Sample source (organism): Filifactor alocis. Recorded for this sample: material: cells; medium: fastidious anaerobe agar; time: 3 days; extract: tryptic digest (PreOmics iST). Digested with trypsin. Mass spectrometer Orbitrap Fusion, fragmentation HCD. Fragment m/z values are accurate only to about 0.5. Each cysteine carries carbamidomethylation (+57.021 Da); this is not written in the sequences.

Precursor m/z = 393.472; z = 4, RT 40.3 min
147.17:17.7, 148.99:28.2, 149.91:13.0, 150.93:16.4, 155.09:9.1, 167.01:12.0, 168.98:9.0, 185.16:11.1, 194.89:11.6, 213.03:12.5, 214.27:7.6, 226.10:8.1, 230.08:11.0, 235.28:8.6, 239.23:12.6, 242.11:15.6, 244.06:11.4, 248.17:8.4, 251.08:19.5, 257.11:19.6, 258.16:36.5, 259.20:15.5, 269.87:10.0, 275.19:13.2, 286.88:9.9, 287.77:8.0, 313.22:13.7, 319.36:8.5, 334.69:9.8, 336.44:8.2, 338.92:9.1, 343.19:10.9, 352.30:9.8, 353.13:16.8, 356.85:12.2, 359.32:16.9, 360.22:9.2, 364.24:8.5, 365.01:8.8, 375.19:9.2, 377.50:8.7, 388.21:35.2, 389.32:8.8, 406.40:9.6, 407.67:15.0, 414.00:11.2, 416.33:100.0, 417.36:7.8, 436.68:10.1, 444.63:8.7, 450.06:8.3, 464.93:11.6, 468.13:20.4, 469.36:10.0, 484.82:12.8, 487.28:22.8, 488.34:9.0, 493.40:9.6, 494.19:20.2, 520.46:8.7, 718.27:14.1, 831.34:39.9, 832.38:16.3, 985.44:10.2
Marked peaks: 147.17 = y1 | 251.08 = b2 | 257.11 = y2-H2O | 258.16 = y2-NH3 | 275.19 = y2 | 364.24 = b3 | 388.21 = y3 | 389.32 = y3 iso1 | 416.33 = b7^2 | 464.93 = b8^2 | 487.28 = y4 | 488.34 = y4 iso1 | 493.40 = b9^2 | 831.34 = b7 | 832.38 = b7 iso1 | 985.44 = b9
Candidate: IHIHTNDPGVVLQK
How sure: high, 99%
Next best: n/a
Modifications: none
Molecular formula: C70H115N21O20
Intensity explained: 40%
Bond coverage: 9 of 13
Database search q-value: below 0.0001
Taxon: Filifactor alocis
Precursor neutral mass: 1569.859 Da
Residues the ladder does not order: I1-H2, H4-D7